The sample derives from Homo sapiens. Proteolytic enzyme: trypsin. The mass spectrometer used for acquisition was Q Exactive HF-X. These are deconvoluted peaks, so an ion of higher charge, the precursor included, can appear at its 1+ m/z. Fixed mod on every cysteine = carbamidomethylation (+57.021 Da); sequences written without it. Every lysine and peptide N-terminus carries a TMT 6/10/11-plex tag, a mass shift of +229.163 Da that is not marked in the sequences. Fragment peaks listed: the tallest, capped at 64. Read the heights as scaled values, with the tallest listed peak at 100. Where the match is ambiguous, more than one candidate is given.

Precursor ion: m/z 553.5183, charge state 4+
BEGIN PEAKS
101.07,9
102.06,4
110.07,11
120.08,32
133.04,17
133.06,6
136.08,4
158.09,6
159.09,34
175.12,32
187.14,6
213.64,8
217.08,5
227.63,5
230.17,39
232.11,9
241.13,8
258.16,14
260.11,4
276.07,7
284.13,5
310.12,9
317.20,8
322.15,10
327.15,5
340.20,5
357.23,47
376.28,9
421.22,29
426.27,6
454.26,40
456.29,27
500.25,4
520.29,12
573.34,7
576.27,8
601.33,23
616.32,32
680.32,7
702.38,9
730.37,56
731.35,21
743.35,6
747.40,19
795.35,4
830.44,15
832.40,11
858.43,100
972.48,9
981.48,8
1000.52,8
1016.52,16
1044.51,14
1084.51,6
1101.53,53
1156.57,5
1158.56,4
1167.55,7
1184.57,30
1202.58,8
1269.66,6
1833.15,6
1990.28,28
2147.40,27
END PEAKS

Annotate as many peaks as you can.
ion	m/z
immonium Q	101.07
immonium E	102.06
immonium H	110.07
immonium F	120.08
immonium C(cam)	133.04
y1-NH3	158.09
immonium W	159.09
y1	175.12
internal TD	217.08
b2++	227.63
tag ion	230.17
internal CV-CO	232.11
y2-CH4SO	258.16
internal CV	260.11
internal DC	276.07
b1	317.20
y2	322.15
y3-CH4SO	357.23
y3	421.22
a2	426.27
b2	454.26
y4-CH4SO	456.29
y4	520.29
a3	573.34
b3	601.33
y5-CH4SO	616.32
y5	680.32
a4	702.38
b4	730.37
y6-CH4SO	731.35
y6	795.35
a5	830.44
y7-CH4SO	832.40
b5	858.43
a6	1016.52
b6	1044.51
b7-NH3	1084.51
b7	1101.53
y10	1167.55
b8-H2O	1184.57
b8	1202.58

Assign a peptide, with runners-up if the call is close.
SHFEQWGTLTDCVVM[+15.9949]R
P(correct): 0.99
Other candidates: none

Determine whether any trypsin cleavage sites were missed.
Zero.

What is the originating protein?
Heterogeneous nuclear ribonucleoprotein A1 (HNRNPA1, P09651), residues 32 to 47; the same sequence is also encoded elsewhere (other genes: 2).

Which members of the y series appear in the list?
y1, y2, y3, y4, y5, y6 and y10.

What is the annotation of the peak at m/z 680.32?
m/z 680.32 = y5; the last 5 residues (CVVMR), charge 1+.